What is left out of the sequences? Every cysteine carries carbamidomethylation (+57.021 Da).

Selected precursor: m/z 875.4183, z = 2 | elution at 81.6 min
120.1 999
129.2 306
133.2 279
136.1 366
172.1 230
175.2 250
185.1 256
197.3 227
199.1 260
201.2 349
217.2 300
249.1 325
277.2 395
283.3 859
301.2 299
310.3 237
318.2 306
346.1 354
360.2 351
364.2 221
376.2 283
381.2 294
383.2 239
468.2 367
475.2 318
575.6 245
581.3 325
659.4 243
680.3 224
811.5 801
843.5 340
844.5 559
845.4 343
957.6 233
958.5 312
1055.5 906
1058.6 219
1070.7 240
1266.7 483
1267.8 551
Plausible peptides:
* N[+0.9840]TFETTPDYVLSAYK (0.98)
PTMs: deamidation on N1 | Error: +4.3 ppm | Backbone bonds with an ion: 10 of 14 | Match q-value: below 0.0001 | Neutral mass: 1748.822 Da | Order taken from the database: N1-T2, E4-T6, Y14-K15
Matched peaks:
m/z 120.1: imm. F
m/z 129.2: y1-H2O
m/z 136.1: imm. Y
m/z 199.1: b2-H2O
m/z 217.2: b2
m/z 310.3: y2
m/z 346.1: b3-H2O
m/z 364.2: b3
m/z 381.2: y3
m/z 468.2: y4
m/z 475.2: b4-H2O
m/z 581.3: y5
m/z 680.3: y6
m/z 843.5: y7
m/z 958.5: y8
m/z 1055.5: y9

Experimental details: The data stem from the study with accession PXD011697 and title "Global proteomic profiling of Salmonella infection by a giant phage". The sample comes from Salmonella phage SPN3US. Conditions of this sample: material: cells; medium: M9CA medium with glucose. Proteins were digested with trypsin. The experiment used Orbitrap Fusion Lumos as its mass spectrometer. Fragments were measured at unit resolution, so match them within 0.5 m/z.